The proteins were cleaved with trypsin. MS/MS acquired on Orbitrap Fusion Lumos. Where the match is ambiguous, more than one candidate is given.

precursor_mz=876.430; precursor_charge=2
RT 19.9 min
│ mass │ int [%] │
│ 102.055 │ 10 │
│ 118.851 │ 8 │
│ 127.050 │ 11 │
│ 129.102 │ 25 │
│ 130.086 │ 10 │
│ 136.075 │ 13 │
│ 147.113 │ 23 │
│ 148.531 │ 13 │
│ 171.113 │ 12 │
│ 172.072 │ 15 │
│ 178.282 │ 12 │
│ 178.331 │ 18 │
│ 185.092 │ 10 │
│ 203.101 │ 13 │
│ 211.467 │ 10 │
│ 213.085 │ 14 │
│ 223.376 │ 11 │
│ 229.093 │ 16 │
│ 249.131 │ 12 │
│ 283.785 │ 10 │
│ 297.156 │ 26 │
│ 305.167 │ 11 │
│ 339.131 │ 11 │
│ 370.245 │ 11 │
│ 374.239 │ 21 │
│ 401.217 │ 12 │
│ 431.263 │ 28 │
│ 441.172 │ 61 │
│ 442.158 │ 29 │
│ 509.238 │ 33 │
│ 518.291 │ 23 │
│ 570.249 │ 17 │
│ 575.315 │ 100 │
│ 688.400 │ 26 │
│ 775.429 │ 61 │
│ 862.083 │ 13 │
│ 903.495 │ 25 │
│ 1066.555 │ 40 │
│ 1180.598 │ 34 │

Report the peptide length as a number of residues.
Number of residues: 18.

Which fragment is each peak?
ion	m/z
y1	147.113
y4	374.239
y5	431.263
y6	518.291
y7	575.315
y8	688.400
y9	775.429
y10	903.495
y11	1066.555
y12	1180.598
y1-18	129.102
y1-17	130.086
b2-18	213.085
b5-18	441.172
b5-17	442.158
a1	102.055
a2	203.101
int GL	171.113
int GN	172.072
int GNG	229.093
imm. Y	136.075

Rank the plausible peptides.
{"ETGNGLNYQSIGSGGGIK": "99%"}

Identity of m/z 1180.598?
The peak at m/z 1180.598 is y12: the last 12 residues (NYQSIGSGGGIK), charge 1+.

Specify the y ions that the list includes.
y1, y4, y5, y6, y7, y8, y9, y10, y11 and y12.

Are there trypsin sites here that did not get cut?
Zero.